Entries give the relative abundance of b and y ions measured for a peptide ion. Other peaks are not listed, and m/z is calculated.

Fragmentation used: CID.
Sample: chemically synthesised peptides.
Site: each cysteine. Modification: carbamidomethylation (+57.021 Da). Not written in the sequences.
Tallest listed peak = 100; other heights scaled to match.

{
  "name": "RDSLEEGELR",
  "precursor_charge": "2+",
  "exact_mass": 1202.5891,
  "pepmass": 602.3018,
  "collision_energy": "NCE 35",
  "msms": [[175.119,6,"y1"],[272.135,12,"b2"],[288.203,66,"y2"],[301.151,2,"b5^2"],[359.167,39,"b3"],[365.672,2,"b6^2"],[394.183,9,"b7^2"],[417.246,4,"y3"],[423.222,5,"y7^2"],[458.704,4,"b8^2"],[472.251,29,"b4"],[474.267,63,"y4"],[515.246,10,"b9^2"],[524.251,6,"y9^2"],[730.337,17,"b6"],[732.352,100,"y6"],[787.358,3,"b7"],[845.436,89,"y7"],[916.401,32,"b8"],[932.468,2,"y8"],[1029.485,12,"b9"]]
}

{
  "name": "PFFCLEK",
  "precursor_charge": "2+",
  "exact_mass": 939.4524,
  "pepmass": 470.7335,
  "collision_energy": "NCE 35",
  "msms": [[147.113,2,"y1"],[245.128,20,"b2"],[276.155,2,"y2"],[389.239,3,"y3"],[392.197,6,"b3"],[422.207,2,"y6^2"],[549.270,9,"y4"],[552.228,3,"b4"],[665.312,3,"b5"],[696.339,100,"y5"],[794.354,10,"b6"],[843.407,32,"y6"]]
}

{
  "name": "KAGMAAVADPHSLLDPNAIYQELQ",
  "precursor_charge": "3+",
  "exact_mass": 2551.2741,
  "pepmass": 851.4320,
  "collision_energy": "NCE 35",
  "msms": [[260.160,2,"y2"],[389.203,1,"y3"],[517.262,4,"y4"],[625.322,5,"b13^2"],[629.344,2,"b7"],[680.325,23,"y5"],[681.864,19,"b14^2"],[700.381,3,"b8"],[739.377,29,"b15^2"],[787.903,4,"b16^2"],[793.409,9,"y6"],[815.408,22,"b9"],[820.918,3,"y14^2"],[869.444,12,"y15^2"],[880.443,21,"b18^2"],[926.957,3,"y16^2"],[936.985,100,"b19^2"],[962.476,2,"y17^2"],[1018.517,38,"b20^2"],[1047.529,1,"y19^2"],[1075.542,11,"y9"],[1082.546,24,"b21^2"],[1083.047,5,"y20^2"],[1147.068,49,"b22^2"],[1148.568,12,"y21^2"],[1190.569,8,"y10"],[1203.610,84,"b23^2"],[1212.597,7,"y23^2"],[1477.747,1,"b15"]]
}

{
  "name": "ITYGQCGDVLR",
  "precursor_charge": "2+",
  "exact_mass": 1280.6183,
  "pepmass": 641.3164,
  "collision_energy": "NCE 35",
  "msms": [[215.139,3,"b2"],[288.203,5,"y2"],[360.179,7,"y6^2"],[387.271,6,"y3"],[424.208,1,"y7^2"],[435.224,3,"b4"],[452.719,1,"y8^2"],[502.298,5,"y4"],[534.251,100,"y9^2"],[559.320,17,"y5"],[563.282,6,"b5"],[584.774,21,"y10^2"],[719.350,26,"y6"],[723.313,5,"b6"],[780.334,2,"b7"],[847.409,9,"y7"],[895.361,5,"b8"],[904.431,32,"y8"],[994.430,4,"b9"],[1067.494,28,"y9"],[1107.514,5,"b10"],[1168.542,2,"y10"]]
}

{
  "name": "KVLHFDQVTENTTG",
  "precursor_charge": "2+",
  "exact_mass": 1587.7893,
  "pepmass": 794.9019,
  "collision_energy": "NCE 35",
  "msms": [[341.255,5,"b3"],[392.178,4,"y4"],[478.314,11,"b4"],[521.220,4,"y5"],[534.795,3,"b9^2"],[599.317,4,"b10^2"],[622.268,11,"y6"],[624.778,1,"y11^2"],[625.382,9,"b5"],[656.338,27,"b11^2"],[681.320,4,"y12^2"],[706.862,78,"b12^2"],[721.336,10,"y7"],[730.854,11,"y13^2"],[740.409,25,"b6"],[757.386,100,"b13^2"],[849.395,7,"y8"],[868.468,10,"b7"],[964.422,2,"y9"],[967.536,40,"b8"],[1068.584,18,"b9"],[1111.490,6,"y10"],[1197.626,23,"b10"],[1248.549,10,"y11"],[1311.669,8,"b11"],[1361.633,3,"y12"],[1412.717,1,"b12"]]
}

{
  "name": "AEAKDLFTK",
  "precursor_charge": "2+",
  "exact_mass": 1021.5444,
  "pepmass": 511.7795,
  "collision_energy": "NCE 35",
  "msms": [[201.087,25,"b2"],[258.127,4,"b5^2"],[272.124,4,"b3"],[376.221,4,"y6^2"],[388.203,2,"b7^2"],[395.229,4,"y3"],[411.740,100,"y7^2"],[438.727,4,"b8^2"],[476.261,58,"y8^2"],[623.340,10,"y5"],[628.330,2,"b6"],[751.435,10,"y6"],[822.472,17,"y7"]]
}

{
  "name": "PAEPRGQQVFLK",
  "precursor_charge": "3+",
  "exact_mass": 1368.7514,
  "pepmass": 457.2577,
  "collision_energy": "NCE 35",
  "msms": [[147.113,2,"y1"],[169.097,7,"b2"],[260.197,2,"y2"],[298.140,12,"b3"],[407.265,2,"y3"],[432.720,5,"b8^2"],[482.254,13,"b9^2"],[506.334,1,"y4"],[536.817,100,"y9^2"],[555.788,10,"b10^2"],[601.338,52,"y10^2"],[612.330,5,"b11^2"],[636.857,81,"y11^2"],[963.501,1,"b9"]]
}